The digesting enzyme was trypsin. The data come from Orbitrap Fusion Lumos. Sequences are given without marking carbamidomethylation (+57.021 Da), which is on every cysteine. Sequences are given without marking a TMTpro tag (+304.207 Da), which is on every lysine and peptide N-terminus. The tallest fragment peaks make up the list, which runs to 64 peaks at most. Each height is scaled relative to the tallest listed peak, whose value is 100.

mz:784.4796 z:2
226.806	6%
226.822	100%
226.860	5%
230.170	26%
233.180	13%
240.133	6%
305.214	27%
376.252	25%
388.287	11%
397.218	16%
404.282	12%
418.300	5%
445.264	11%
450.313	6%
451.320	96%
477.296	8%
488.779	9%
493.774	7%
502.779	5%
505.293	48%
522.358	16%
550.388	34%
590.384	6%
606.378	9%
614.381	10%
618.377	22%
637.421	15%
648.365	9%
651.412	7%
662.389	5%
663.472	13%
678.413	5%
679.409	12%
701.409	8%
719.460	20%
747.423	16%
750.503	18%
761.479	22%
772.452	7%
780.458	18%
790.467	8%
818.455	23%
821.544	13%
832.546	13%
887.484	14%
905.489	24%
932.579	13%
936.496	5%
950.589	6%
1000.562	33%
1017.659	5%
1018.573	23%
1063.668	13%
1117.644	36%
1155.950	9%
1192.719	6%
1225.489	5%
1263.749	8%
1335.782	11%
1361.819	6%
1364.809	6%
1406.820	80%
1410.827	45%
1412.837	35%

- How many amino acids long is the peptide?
  9 residues.

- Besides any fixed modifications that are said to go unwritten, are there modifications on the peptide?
  Yes, the peptide is modified: formylation on T4.

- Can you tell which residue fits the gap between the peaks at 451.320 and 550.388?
  The interval measures 99.068 and matches valine (V), residue mass 99.068.

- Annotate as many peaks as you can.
  * 305.214 = cleaved tag
* 376.252 = b(1)
* 451.320 = y(1)
* 477.296 = a(2)
* 505.293 = b(2)
* 550.388 = y(2)
* 590.384 = a(3)
* 618.377 = b(3)
* 663.472 = y(3)
* 747.423 = b(4)
* 750.503 = y(4)
* 790.467 = a(5)
* 818.455 = b(5)
* 821.544 = y(5)
* 887.484 = b(6)-H2O
* 905.489 = b(6)
* 932.579 = y(6)-H2O
* 950.589 = y(6)
* 1000.562 = b(7)-H2O
* 1018.573 = b(7)
* 1063.668 = y(7)
* 1117.644 = b(8)
* 1192.719 = y(8)

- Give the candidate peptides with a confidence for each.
  - AEIT[Formyl]ASLVK, 0.90

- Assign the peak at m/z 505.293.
  At m/z 505.293 the ion is b(2), which denotes the first 2 residues (AE), charge 1+.